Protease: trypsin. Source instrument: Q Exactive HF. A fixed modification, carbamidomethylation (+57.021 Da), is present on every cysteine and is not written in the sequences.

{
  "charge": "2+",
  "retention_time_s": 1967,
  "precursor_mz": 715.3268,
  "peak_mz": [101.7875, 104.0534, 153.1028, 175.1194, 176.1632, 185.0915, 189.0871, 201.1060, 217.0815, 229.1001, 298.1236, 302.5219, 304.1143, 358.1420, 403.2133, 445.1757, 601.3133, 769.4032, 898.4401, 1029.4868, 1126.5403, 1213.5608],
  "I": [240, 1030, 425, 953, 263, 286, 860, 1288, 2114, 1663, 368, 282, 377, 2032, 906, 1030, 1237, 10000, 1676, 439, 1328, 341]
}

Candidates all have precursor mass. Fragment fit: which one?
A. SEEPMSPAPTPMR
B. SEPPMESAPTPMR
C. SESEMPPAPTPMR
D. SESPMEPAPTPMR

Candidate D.

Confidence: confident
Annotation:
  104.0534 Imm-M
  175.1194 y1
  185.0915 int(SP)
  189.0871 a2
  201.1060 int(PM-CO)
  217.0815 b2
  229.1001 int(PM)
  304.1143 b3
  358.1420 int(PME)
  403.2133 y3
  445.1757 int(ESPM)
  601.3133 y5
  769.4032 y7
  898.4401 y8
  1029.4868 y9
  1126.5403 y10
  1213.5608 y11